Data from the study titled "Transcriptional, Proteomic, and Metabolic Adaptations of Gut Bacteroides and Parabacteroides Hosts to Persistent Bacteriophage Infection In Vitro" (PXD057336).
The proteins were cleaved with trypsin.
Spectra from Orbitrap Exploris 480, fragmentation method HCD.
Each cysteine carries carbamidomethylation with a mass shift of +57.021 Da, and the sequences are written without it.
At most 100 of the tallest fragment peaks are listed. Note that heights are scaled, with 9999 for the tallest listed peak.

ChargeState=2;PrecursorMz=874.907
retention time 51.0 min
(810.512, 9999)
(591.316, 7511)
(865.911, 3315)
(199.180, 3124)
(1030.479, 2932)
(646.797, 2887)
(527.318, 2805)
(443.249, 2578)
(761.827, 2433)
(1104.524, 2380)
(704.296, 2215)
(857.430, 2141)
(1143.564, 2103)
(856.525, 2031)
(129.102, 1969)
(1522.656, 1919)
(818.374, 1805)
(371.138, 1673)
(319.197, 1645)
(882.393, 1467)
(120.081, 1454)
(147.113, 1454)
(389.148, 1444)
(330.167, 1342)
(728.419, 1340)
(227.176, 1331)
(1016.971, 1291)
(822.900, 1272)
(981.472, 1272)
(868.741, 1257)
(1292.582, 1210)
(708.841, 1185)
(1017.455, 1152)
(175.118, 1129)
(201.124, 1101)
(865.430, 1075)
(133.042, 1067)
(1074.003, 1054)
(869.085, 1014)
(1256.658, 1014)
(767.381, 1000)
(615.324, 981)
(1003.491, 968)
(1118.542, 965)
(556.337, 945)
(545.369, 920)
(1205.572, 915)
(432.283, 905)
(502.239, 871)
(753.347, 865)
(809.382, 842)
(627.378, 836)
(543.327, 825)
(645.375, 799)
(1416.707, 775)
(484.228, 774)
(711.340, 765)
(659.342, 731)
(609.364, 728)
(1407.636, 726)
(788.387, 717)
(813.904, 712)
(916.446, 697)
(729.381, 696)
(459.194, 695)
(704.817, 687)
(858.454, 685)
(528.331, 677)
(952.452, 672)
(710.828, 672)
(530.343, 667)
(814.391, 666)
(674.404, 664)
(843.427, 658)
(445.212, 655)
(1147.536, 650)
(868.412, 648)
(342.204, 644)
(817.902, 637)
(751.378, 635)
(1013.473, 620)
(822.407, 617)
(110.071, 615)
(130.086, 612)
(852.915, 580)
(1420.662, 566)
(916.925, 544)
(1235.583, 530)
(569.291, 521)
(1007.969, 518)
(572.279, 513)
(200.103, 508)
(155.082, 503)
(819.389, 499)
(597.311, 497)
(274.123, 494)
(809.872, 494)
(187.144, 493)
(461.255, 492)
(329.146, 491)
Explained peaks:
p-H2O^2: 865.911
a2: 199.180
y11^2: 646.797
y13^2: 761.827
y9: 1104.524
y1-H2O: 129.102
y13: 1522.656
y14^2: 818.374
y1: 147.113
b2: 227.176
y11: 1292.582
y8: 1003.491
y8^2: 502.239
y5: 645.375
y12: 1407.636
y4: 530.343
b3: 342.204
y1-NH3: 130.086
y10: 1235.583
Top candidate: LLDDGMTENDDRNLK (secure)
Modified residues: none
Chemical formula: C70H117N21O29S
Explained intensity: 24%
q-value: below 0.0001
Neutral mass: 1747.799 Da
Residues the ladder does not order: E8-D10, R12-L14